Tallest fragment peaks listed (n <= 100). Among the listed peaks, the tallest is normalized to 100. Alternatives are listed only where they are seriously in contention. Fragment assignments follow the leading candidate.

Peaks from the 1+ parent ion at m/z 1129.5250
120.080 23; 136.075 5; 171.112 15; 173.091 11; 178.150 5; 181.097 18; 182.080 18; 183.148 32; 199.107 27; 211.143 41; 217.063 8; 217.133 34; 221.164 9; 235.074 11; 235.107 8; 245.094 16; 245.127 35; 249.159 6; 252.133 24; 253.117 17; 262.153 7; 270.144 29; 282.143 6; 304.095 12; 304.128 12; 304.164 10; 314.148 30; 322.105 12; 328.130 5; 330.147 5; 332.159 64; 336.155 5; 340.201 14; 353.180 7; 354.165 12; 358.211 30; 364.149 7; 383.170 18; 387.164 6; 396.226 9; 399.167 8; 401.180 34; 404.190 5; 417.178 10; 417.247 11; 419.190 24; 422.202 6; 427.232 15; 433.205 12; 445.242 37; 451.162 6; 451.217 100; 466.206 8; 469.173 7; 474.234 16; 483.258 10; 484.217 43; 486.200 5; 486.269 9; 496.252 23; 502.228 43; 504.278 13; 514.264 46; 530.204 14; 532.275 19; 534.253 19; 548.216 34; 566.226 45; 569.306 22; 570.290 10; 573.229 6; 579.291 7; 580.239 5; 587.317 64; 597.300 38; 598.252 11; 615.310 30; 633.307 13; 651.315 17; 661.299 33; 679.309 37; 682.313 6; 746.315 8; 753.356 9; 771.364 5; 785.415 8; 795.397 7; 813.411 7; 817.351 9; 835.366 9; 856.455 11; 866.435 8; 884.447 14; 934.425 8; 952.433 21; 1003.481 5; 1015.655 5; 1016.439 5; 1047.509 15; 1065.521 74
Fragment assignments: 182.080 (y1) | 253.117 (y2) | 354.165 (y3) | 451.217 (y4) | 598.252 (y5) | 1016.439 (y9) | 211.143 (b2) | 358.211 (b3) | 445.242 (b4) | 532.275 (b5) | 679.309 (b6) | 235.107 (y2-H2O) | 336.155 (y3-H2O) | 433.205 (y4-H2O) | 534.253 (y5-CH4SO) | 580.239 (y5-H2O) | 952.433 (y9-CH4SO) | 514.264 (b5-H2O) | 615.310 (b6-CH4SO) | 661.299 (b6-H2O) | 813.411 (b8-CH4SO) | 884.447 (b9-CH4SO) | 183.148 (a2) | 417.247 (a4) | 504.278 (a5) | 651.315 (a6) | 1065.521 (parent-CH4SO) | 252.133 (int(PTA-H2O)) | 270.144 (int(PTA)) | 304.095 (int(SSM[+15.9949]-H2O)) | 314.148 (int(PFS-H2O)) | 322.105 (int(SSM[+15.9949])) | 332.159 (int(PFS)) | 417.178 (int(M[+15.9949]PTA)) | 419.190 (int(PFSS)) | 469.173 (int(FSSM[+15.9949])) | 566.226 (int(PFSSM[+15.9949])) | 120.080 (imm F) | 136.075 (imm Y)
Peptide matches:
* LPFSSM[+15.9949]PTAY (firm)
Calculated monoisotopic mass: 1128.5161 Da
Explained intensity: 53%
Backbone bonds with an ion: 9 of 9
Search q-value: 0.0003
Observed mass: 1128.518 Da

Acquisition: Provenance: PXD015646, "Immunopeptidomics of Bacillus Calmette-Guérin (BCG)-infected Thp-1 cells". The sample: organism: Homo sapiens infected with Mycobacterium bovis BCG; strain: THP-1; material: macrophage-like cells (PMA-differentiated); treatment: infection with BCG-GFP; extract: HLA class I-bound peptides (W6/32 immunoprecipitation); fraction: pooled odd HPLC fractions. A protease was not used on the sample before the peptides were measured. For these measurements the instrument was Orbitrap Fusion Lumos.